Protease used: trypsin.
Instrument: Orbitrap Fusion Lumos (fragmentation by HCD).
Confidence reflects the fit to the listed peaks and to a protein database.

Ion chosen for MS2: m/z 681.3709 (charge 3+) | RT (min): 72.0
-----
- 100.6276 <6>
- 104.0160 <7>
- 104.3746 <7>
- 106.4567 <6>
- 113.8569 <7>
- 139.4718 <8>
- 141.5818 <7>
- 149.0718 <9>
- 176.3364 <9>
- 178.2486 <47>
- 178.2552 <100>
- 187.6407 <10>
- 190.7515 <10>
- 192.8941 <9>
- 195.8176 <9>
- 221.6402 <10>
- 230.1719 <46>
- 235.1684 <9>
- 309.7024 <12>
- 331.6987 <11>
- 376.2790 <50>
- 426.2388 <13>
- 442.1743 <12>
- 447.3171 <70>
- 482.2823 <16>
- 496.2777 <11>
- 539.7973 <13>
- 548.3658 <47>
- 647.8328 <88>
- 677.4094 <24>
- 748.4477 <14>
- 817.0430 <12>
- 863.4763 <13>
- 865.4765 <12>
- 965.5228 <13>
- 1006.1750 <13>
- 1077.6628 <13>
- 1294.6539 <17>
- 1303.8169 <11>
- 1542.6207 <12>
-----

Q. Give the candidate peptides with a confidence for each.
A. [TMT6plex]-RFEESLSTDAETAK[TMT6plex]
Confidence: near certain
Other possibilities: none close

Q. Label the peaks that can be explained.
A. {"376.2790": "y_1 +K[TMT6plex]", "447.3171": "y_2 +A", "548.3658": "y_3 +T", "677.4094": "y_4 +E", "748.4477": "y_5 +A", "863.4763": "y_6 +D", "331.6987": "b_3^2+ +[TMT6plex]-RFE", "496.2777": "b_6^2+ +ESL", "539.7973": "b_7^2+ +S", "1294.6539": "b_9 +TD", "647.8328": "b_9^2+", "230.1719": "intact tag"}

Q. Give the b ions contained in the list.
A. b3, b6, b7 and b9.